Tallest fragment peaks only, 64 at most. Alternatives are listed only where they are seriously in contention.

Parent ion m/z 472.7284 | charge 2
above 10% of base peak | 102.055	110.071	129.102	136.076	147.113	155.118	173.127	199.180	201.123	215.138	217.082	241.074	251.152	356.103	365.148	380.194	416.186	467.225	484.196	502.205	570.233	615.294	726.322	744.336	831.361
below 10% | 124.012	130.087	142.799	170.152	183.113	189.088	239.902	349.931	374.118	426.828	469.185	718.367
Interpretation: LSELHCDK, confident
Modifications: none
Elemental formula: C39H65N11O14S
Mass error: -1.1 ppm
Intensity explained: 82%
Cleavages seen: 6 of 7
Precursor neutral mass: 943.442 Da
Explained peaks:
147.113 → y1
365.148 → y3
502.205 → y4
615.294 → y5
744.336 → y6
831.361 → y7
416.186 → y7²⁺
201.123 → b2
129.102 → y1-H2O
130.087 → y1-NH3
484.196 → y4-H2O
726.322 → y6-H2O
183.113 → b2-H2O
173.127 → a2
189.088 → SE-CO internal
217.082 → SE internal
241.074 → HC internal
251.152 → LH internal
356.103 → HCD internal
380.194 → ELH internal
467.225 → SELH internal
469.185 → LHCD internal
102.055 → imm(E)
110.071 → imm(H)

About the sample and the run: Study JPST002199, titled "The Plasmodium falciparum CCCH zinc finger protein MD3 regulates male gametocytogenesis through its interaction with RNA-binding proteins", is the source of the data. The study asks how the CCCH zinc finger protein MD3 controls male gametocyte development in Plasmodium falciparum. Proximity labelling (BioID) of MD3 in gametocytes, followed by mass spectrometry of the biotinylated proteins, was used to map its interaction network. Recorded for this sample: organism: Plasmodium falciparum. Proteins were subjected to digestion with trypsin. Dissociation method: HCD.